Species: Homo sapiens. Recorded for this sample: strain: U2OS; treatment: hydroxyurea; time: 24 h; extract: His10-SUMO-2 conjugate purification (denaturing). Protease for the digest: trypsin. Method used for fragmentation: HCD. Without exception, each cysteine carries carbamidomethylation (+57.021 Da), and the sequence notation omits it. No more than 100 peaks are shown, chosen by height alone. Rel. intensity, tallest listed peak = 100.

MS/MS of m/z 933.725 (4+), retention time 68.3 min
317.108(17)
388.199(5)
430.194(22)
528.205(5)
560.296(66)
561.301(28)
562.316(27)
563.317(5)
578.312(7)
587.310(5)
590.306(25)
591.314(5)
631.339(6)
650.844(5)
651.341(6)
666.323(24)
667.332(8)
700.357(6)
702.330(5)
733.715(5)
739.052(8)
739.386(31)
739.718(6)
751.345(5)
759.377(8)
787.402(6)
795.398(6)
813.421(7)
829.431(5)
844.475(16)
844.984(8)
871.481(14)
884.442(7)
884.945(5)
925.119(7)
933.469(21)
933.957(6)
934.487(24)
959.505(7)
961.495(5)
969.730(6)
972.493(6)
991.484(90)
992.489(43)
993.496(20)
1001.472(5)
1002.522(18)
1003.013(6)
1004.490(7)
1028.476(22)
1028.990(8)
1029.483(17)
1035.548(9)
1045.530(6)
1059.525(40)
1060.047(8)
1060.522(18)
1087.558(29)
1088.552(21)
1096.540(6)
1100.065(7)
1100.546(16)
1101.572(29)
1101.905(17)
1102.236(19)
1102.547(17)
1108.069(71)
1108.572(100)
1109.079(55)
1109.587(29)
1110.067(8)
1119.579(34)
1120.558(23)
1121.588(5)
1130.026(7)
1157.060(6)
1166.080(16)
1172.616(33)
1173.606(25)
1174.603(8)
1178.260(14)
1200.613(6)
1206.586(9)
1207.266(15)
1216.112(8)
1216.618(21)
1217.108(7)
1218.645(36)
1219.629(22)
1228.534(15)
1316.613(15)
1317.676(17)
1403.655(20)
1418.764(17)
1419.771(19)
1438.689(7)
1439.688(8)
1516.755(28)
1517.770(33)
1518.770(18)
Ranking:
  ISGGDPTGRFAIQTDPNSNDGLVTVVKPIDFETNR picked at isotope +1 (90%)
Mods: none | Elemental formula: C161H256N46O56 | Theoretical neutral mass: 3729.8598 Da | Bonds covered: 13 of 34 | Organism: Homo sapiens | Observed mass: 3730.871 Da (M+1 peak) | Stretches of unproven order: S2-D5, P6-A11, T14-D15, P16-N17, S18-D20, G21-V23, T24-V25, P28-D30, F31-R35
Interpreted peaks: 317.108 internal SND | 430.194 b5 | 528.205 internal PNSND | 560.296 y9++ | 650.844 b13++ | 651.341 b13++ isotope | 666.323 y5 | 667.332 y5 isotope | 739.052 y20+++ | 739.386 y20+++ isotope | 739.718 y20+++ 2nd isotope | 844.475 y15++ | 844.984 y15++ isotope | 933.469 p++++ | 991.484 y8 | 992.489 y8 isotope | 993.496 y8 2nd isotope | 1002.522 y18++ | 1059.525 b11 | 1060.522 b11 isotope | 1101.572 y9-H2O | 1102.547 y9-NH3 | 1108.069 y20++ | 1108.572 y20++ isotope | 1109.079 y20++ 2nd isotope | 1109.587 y20++ 3rd isotope | 1119.579 y9 | 1157.060 b23++ | 1172.616 b12 | 1206.586 y34+++ | 1216.112 y22++ | 1216.618 y22++ isotope | 1218.645 y10 | 1418.764 y12 | 1419.771 y12 isotope | 1516.755 b15 | 1517.770 b15 isotope | 1518.770 b15 2nd isotope